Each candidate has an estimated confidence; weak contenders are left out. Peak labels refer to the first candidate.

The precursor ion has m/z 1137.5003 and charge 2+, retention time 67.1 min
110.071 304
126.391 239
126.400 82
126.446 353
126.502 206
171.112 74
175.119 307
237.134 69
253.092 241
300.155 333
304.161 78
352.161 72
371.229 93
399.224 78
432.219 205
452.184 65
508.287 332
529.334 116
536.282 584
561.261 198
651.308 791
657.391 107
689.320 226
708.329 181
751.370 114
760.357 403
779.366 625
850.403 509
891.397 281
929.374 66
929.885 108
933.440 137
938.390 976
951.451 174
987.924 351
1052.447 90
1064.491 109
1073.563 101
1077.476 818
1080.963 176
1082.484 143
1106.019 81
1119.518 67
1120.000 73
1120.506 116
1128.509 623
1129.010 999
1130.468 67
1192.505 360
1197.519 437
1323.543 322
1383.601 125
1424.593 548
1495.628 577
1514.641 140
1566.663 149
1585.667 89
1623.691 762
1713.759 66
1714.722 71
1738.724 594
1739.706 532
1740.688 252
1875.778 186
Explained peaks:
175.119  y1 +R
304.161  y2 +E
432.219  y3 +Q
561.261  y4 +E
689.320  y5 +Q
760.357  y6 +A
891.397  y7 +M
1077.476  y8 +W
1192.505  y9 +D
1323.543  y10 +M
1424.593  y11 +T
1495.628  y12 +A
1566.663  y13 +A
1623.691  y14 +G
1738.724  y15 +D
1875.778  y16 +H
938.390  y16^2
987.924  y17^2 +V
1052.447  y18^2 +E
1080.963  y19^2 +G
171.112  b2 +IG
300.155  b3 +E
399.224  b4 +V
536.282  b5 +H
651.308  b6 +D
708.329  b7 +G
779.366  b8 +A
850.403  b9 +A
951.451  b10 +T
1082.484  b11 +M
1197.519  b12 +D
1383.601  b13 +W
1514.641  b14 +M
1585.667  b15 +A
933.440  b10-H2O
1064.491  b11-H2O
371.229  a4
508.287  a5
751.370  a8
237.134  internal VH
253.092  internal HD
352.161  internal VHD
110.071  H immonium
Sequence: IGEVHDGAATMDWMAQEQER
Est. probability: 99%
Elemental formula: C94H144N28O34S2 | Monoisotopic mass: 2272.9841 Da | Error: +0.8 ppm | Intensity explained: 75% | Cleavages seen: 19 of 19 | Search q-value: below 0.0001 | Observed mass: 2272.986 Da

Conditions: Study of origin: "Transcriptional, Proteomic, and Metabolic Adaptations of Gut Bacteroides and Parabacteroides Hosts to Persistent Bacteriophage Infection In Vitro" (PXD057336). Enzymatic digestion was performed using trypsin. The spectra come from Orbitrap Exploris 480, and fragmentation was by HCD.